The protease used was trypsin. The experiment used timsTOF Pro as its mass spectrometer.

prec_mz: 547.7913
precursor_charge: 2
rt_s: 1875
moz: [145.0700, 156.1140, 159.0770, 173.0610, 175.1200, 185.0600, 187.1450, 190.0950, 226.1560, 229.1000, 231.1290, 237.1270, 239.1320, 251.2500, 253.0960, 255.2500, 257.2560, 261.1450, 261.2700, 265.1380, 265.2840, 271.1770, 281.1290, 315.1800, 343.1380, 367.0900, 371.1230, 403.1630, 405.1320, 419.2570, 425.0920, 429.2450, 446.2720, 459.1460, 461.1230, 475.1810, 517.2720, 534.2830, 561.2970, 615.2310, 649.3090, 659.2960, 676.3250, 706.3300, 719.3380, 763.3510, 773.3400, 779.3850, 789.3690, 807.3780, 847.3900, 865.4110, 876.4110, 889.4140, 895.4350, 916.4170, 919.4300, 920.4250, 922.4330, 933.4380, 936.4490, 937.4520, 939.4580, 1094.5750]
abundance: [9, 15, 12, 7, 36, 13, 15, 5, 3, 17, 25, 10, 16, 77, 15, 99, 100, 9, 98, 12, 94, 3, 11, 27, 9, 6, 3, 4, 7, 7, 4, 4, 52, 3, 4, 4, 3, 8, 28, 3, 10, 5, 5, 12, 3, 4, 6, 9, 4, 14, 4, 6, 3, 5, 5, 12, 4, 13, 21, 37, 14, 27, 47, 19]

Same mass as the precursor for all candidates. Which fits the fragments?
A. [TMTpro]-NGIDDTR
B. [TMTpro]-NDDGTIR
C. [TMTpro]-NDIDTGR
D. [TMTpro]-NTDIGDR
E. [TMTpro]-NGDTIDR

B = [TMTpro]-NDDGTIR.

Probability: 0.99
Ion assignments:
| m/z | ion |
|---|---|
| 175.1200 | y1 |
| 271.1770 | y2-NH3 |
| 419.2570 | b1 |
| 429.2450 | y4-NH3 |
| 446.2720 | y4 |
| 534.2830 | b2 |
| 561.2970 | y5 |
| 649.3090 | b3 |
| 659.2960 | y6-NH3 |
| 676.3250 | y6 |
| 706.3300 | b4 |
| 779.3850 | a5 |
| 789.3690 | b5-H2O |
| 807.3780 | b5 |
| 1094.5750 | precursor |